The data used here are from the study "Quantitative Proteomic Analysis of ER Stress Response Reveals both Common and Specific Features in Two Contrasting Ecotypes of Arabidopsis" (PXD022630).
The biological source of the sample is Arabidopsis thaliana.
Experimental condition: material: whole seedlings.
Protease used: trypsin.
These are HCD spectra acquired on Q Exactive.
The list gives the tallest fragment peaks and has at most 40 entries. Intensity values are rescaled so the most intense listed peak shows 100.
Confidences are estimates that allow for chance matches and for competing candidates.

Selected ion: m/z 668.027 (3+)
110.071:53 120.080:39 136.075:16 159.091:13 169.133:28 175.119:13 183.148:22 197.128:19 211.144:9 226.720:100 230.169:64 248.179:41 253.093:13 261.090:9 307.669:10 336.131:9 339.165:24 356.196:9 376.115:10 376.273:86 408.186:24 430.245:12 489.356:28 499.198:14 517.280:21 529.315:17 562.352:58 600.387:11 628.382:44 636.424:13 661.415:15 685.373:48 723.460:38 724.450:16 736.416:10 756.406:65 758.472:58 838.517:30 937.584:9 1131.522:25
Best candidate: [TMT6plex]-AESPAAMEDLPVWK[TMT6plex] (confidence 99%)
Modified residues: a TMT 6/10/11-plex tag on the N-terminus and a TMT 6/10/11-plex tag on K14; Elemental formula: C85[13C]8H146N18[15N]2O26S; Neutral mass: 2001.059 Da
Marked peaks: immonium W at 159.091, cleaved tag at 230.169, int MED at 376.115, y1 at 376.273, b2 at 430.245, b3 at 517.280, y2 at 562.352, y3 at 661.415, b5 at 685.373, b6 at 756.406, y4 at 758.472, b9 at 1131.522